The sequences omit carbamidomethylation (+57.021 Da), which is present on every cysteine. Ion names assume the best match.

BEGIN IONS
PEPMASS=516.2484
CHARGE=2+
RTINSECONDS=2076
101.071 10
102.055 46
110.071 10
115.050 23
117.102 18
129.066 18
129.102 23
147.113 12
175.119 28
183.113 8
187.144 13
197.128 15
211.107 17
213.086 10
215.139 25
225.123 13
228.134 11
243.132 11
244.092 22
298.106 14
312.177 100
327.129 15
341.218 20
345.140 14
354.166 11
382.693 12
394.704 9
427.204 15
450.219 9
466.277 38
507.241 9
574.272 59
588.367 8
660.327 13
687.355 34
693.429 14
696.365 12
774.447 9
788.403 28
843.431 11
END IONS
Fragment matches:
m/z 102.055: immonium E
m/z 110.071: immonium H
m/z 115.050: b2
m/z 175.119: y1
m/z 187.144: TL-CO internal
m/z 197.128: TL-H2O internal
m/z 215.139: TL internal
m/z 244.092: b3
m/z 312.177: y2
m/z 327.129: b4-H2O
m/z 345.140: b4
m/z 394.704: y6 2+
m/z 427.204: y3
m/z 450.219: y7-H2O 2+
m/z 507.241: precursor-H2O 2+
m/z 574.272: y4
m/z 687.355: y5
m/z 788.403: y6
Plausible peptides: {"GGETLFDHR": 0.99}
Mods: none
Formula: C44H66N14O15
Theoretical neutral mass: 1030.4832 Da
Precursor error: -0.9 ppm
Matched intensity: 60%
Bonds covered: 7 of 8

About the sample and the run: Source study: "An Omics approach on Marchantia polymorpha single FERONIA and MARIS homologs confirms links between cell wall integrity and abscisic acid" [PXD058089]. Source organism: Marchantia polymorpha. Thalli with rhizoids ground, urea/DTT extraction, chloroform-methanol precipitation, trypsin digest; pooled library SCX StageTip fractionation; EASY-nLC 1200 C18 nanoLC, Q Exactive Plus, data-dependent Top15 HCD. The sample: run type: fraction series; material: thallus with rhizoids; pooled conditions: Tak-1, Tak-2, Mpfer-1, Mpmri-1; extract: strong cation exchange fractionation; fraction: SCX fraction 8. The protease here was trypsin. Instrument: Q Exactive Plus; fragmentation: HCD.